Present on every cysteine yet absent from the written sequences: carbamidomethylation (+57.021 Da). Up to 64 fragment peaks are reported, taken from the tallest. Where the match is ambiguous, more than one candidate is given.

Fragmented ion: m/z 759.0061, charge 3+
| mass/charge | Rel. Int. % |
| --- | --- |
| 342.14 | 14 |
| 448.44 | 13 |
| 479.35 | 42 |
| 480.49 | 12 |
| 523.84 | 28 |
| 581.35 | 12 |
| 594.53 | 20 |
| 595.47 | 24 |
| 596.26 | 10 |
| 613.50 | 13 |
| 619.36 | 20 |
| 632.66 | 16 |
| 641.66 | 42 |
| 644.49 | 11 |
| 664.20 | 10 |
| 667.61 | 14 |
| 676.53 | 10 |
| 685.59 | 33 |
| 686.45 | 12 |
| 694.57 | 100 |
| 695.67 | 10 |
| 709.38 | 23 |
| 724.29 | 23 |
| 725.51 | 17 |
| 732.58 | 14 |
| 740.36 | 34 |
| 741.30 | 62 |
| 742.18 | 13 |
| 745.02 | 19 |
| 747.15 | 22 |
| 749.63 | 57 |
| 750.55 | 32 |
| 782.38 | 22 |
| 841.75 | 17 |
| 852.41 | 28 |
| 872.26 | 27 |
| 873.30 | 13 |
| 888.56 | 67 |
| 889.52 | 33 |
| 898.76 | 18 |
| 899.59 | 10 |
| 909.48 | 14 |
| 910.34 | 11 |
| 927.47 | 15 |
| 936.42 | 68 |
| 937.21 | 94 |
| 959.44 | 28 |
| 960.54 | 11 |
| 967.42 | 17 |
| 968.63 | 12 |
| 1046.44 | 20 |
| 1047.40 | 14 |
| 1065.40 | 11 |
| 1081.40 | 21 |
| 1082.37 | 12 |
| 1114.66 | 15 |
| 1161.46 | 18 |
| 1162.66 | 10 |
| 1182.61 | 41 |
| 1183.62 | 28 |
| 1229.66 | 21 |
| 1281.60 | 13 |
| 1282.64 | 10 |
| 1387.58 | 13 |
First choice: AGFKPEEEPEDSSYDDFGKK
Estimated confidence: 99%
Modified residues: none
Molecular formula: C100H143N23O38
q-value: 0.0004
Source protein: Histone deacetylase HOS3 (HOS3, Q02959)
Position in protein: 248-267
Protein's organism: Saccharomyces cerevisiae
Neutral mass: 2273.996 Da
Stretches of unproven order: A1-F3, P5-E8, P9-E10, F17-K20
What each peak is: 479.35: y4 | 480.49: y4 iso1 | 523.84: y9²⁺ | 581.35: y10²⁺ | 594.53: y5 | 667.61: y17³⁺ | 694.57: y12²⁺ | 709.38: y6 | 741.30: b7-H2O | 742.18: b7-H2O iso1 | 841.75: b15²⁺ | 872.26: y7 | 873.30: y7 iso1 | 898.76: b16²⁺ | 936.42: y16²⁺ | 959.44: y8 | 960.54: y8 iso1 | 967.42: b9-H2O | 1046.44: y9 | 1047.40: y9 iso1 | 1114.66: b10 | 1161.46: y10 | 1162.66: y10 iso1 | 1229.66: b11 | 1387.58: y12

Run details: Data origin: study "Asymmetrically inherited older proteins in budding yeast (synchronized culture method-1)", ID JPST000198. This one is from Saccharomyces cerevisiae. The sample: material: mother cells; treatment: alpha-factor synchronization; time: one cell cycle after G1 release; fraction: fraction 3. The digesting enzyme was trypsin. Instrument of acquisition: LTQ Orbitrap. The fragment scans are low resolution (about ±0.5 m/z).